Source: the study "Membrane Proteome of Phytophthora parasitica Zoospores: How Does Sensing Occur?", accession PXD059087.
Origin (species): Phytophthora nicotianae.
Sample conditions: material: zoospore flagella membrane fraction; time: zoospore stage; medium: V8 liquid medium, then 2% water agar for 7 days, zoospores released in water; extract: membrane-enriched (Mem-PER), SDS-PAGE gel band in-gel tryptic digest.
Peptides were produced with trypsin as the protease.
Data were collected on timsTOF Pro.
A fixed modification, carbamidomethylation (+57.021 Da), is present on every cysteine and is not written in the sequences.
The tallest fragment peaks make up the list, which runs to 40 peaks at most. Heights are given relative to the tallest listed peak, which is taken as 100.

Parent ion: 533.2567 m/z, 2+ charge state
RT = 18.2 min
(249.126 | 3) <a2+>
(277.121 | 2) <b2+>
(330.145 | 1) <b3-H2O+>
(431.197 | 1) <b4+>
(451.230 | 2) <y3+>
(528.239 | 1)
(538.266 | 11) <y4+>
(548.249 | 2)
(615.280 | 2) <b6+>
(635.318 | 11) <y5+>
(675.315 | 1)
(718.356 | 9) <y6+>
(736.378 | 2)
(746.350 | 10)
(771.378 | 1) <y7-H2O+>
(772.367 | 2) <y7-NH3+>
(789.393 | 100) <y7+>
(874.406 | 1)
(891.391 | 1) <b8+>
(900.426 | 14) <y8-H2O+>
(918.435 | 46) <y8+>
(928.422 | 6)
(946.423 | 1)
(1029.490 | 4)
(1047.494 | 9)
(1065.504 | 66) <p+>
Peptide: FEAT(-h2o)PSFER (prob. 85%)
Modifications: dehydration on T4
Molecular formula: C49H68N12O15
Calculated monoisotopic mass: 1064.4927 Da
Precursor mass error: +5.8 ppm
Explained intensity: 88%
Measured neutral mass: 1064.499 Da